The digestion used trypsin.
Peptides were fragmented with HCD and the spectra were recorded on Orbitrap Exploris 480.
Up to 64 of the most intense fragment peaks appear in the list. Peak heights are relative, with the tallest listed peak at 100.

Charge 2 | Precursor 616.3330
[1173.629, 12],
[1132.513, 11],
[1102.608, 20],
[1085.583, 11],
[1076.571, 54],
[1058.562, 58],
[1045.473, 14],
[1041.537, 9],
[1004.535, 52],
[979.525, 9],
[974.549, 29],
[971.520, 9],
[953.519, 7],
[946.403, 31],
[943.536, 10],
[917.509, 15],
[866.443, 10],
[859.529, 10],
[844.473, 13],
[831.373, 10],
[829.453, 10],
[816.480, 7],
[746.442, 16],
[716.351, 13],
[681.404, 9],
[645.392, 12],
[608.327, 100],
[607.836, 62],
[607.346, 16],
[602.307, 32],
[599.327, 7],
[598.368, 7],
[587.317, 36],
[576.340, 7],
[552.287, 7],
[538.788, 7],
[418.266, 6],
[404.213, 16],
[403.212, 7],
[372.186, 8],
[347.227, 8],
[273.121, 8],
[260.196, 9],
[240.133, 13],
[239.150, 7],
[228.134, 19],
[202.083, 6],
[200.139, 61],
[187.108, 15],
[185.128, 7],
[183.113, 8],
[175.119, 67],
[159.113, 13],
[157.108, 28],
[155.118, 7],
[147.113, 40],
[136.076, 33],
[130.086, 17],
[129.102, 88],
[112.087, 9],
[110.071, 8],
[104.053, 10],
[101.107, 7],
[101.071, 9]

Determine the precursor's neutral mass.
Result 1230.651 Da; calc: (m/z − 1.00728) × 2.

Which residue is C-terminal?
K (lysine).

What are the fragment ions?
y1 +K = 147.11, y5 = 576.34, y7 +AV = 746.44, y9 +GN = 917.51, y10 +S = 1004.54, b2 +NI = 228.13, b4 +SG = 372.19, y1-H2O = 129.10, y1-NH3 = 130.09, a2 = 200.14, immonium Q = 101.07, immonium K = 101.11

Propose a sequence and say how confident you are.
NISGNAVQSITK
Chance of being right: 0.98
Probably co-isolated: KQDLTGAVASIK, 2+, precursor 615.86. Ions: y2 = 260.20, y3 = 347.23, y4 = 418.27, y7 = 645.39, y9 = 859.53, b10 = 971.52, y10 = 974.55, y11 = 1102.61